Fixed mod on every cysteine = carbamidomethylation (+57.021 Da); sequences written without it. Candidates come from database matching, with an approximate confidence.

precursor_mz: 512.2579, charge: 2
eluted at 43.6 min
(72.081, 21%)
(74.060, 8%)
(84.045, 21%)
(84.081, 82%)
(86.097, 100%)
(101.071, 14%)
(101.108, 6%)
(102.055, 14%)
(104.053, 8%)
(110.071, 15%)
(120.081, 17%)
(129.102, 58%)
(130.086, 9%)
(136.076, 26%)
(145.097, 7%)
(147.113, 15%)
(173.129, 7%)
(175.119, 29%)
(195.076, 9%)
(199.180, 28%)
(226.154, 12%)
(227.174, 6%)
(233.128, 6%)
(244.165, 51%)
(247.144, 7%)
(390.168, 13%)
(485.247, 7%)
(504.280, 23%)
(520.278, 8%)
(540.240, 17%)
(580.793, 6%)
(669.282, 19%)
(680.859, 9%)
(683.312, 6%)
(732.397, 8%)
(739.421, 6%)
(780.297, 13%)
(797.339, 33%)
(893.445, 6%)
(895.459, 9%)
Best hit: LLQESYDR (near certain, 98%)
Mods: none; Chemical formula: C44H70N12O16; Theoretical neutral mass: 1022.5033 Da; Precursor mass error: -2.0 ppm; Explained intensity: 42%; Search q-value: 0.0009
Assigned peaks:
175.119: y(1)+
540.240: y(4)+
669.282: y(5)+
797.339: y(6)+
227.174: b(2)+
390.168: y(6)-H2O++
199.180: a(2)+
84.045: immonium E-H2O
86.097: immonium L/I
101.071: immonium Q
102.055: immonium E
136.076: immonium Y

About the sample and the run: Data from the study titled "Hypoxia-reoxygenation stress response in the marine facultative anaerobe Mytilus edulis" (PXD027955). The biological material was derived from Mytilus edulis. Digestion: trypsin. Acquired on Q Exactive.